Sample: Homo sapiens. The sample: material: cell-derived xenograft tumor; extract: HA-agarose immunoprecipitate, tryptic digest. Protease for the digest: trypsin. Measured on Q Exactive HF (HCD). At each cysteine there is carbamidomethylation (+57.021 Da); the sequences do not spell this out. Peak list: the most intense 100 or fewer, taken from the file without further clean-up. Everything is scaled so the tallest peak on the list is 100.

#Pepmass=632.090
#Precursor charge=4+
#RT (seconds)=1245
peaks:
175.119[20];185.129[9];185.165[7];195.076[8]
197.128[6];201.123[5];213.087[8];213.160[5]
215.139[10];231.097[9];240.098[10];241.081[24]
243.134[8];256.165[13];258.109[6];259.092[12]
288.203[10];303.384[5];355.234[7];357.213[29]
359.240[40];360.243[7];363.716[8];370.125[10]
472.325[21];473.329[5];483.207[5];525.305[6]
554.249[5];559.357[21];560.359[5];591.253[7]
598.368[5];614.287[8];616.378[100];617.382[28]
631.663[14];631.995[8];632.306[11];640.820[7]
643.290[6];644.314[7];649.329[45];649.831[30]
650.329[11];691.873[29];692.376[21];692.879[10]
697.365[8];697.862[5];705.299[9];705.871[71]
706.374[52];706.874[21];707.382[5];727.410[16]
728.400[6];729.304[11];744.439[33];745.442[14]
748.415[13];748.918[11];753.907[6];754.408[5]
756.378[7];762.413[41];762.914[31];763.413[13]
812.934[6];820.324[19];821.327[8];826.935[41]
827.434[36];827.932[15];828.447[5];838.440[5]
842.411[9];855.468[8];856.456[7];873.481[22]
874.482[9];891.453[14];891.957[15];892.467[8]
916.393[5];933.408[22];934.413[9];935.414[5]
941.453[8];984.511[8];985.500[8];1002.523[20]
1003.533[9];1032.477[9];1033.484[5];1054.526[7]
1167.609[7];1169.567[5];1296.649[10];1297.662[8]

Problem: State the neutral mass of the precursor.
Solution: 2524.331 Da [(m/z − 1.00728) × 4].

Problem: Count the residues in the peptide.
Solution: It has 23 residues.

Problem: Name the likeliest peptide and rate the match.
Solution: KLDPAQSASRENLLEEQGSIALR
Reliability: 0.99
Other contenders: n/a

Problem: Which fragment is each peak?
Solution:
175.12	y1 +R
288.20	y2 +L
359.24	y3 +A
472.33	y4 +I
559.36	y5 +S
616.38	y6 +G
744.44	y7 +Q
873.48	y8 +E
1002.52	y9 +E
357.21	b3 +KLD
525.31	b5 +PA
649.33	b12++
705.87	b13++ +L
762.41	b14++ +L
826.94	b15++ +E
891.45	b16++ +E
598.37	y6-H2O
727.41	y7-NH3
363.72	y7-H2O++
855.47	y8-H2O
856.46	y8-NH3
984.51	y9-H2O
985.50	y9-NH3
640.82	b12-NH3++
753.91	b14-NH3++
1167.61	b22-NH3++
185.13	int(IA)
201.12	int(SI)
213.09	int(DP)
215.14	int(LE-CO)
231.10	int(EE-CO)
240.10	int(EQ-H2O)
241.08	int(EE-H2O)
243.13	int(LE)
258.11	int(EQ)
259.09	int(EE)
360.24	y3 isotope
473.33	y4 isotope
560.36	y5 isotope
617.38	y6 isotope
649.83	b12++ isotope
650.33	b12++ 2nd isotope
706.37	b13++ isotope
706.87	b13++ 2nd isotope
707.38	b13++ 3rd isotope
745.44	y7 isotope
754.41	b14-NH3++ isotope
762.91	b14++ isotope
763.41	b14++ 2nd isotope
827.43	b15++ isotope
827.93	b15++ 2nd isotope
874.48	y8 isotope
891.96	b16++ isotope
892.47	b16++ 2nd isotope
1003.53	y9 isotope